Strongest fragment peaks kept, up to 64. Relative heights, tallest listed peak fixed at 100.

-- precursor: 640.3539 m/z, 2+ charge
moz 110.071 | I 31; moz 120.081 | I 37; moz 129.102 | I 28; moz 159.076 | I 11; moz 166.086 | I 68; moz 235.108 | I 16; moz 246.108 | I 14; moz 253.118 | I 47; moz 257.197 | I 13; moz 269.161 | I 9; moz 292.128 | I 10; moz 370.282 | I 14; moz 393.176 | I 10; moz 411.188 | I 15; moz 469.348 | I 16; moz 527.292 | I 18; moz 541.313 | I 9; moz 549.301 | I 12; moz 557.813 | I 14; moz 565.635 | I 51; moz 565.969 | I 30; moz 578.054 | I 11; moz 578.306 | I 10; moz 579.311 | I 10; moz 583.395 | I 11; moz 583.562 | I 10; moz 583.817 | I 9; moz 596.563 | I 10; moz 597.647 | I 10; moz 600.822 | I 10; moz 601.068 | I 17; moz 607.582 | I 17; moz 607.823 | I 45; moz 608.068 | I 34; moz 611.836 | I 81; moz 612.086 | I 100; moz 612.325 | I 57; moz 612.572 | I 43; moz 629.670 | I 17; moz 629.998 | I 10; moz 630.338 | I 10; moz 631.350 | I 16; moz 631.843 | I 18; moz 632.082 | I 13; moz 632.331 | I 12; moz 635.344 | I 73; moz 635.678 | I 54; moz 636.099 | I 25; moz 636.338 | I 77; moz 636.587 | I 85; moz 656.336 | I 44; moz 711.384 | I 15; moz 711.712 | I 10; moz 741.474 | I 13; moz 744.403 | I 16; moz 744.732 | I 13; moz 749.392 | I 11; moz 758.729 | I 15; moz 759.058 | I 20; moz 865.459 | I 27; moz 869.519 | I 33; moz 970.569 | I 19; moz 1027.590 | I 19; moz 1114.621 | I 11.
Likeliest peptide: KKIVNSAQTGSF 99%
PTMs: none
Elemental formula: C56H94N16O18
Calculated mass: 1278.6932 Da
Bond coverage: 8 of 11
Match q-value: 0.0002
From protein: ATP synthase F(0) complex subunit g, mitochondrial (ATP5MG, O75964)
Protein positions: 54-65
Taxon: Homo sapiens
Observed mass: 1278.693 Da
Stretches of unproven order: S6-Q8
Peak annotations: 120.081 = imm(F), 166.086 = y1, 235.108 = y2-H2O, 246.108 = int. TGS, 253.118 = y2, 257.197 = b2, 292.128 = y3-H2O, 370.282 = b3, 393.176 = y4-H2O, 411.188 = y4, 469.348 = b4, 549.301 = b11-NH3(2+), 557.813 = b11(2+), 583.395 = b5, 631.350 = p-H2O(2+), 631.843 = p-NH3(2+), 869.519 = b8, 970.569 = b9, 1027.590 = b10, 1114.621 = b11

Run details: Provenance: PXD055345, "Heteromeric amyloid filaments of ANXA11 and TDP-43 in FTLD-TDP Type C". The sample is from Homo sapiens. Sarkosyl-insoluble filaments were extracted from cortex of individuals with FTLD-TDP Type C and analysed by chymotryptic peptide mass spectrometry. The aim was to identify the proteins that make up the filaments, including ANXA11 together with TDP-43. Runs are STAGE-tip peptide fractions from two individuals. Sample conditions: material: prefrontal cortex, sarkosyl-insoluble filament extract; clinical group: FTLD-TDP type C; extract: sarkosyl-insoluble, chymotrypsin digest; fraction: 3. Digested with chymotrypsin. Which instrument and fragmentation? Q Exactive Plus and HCD.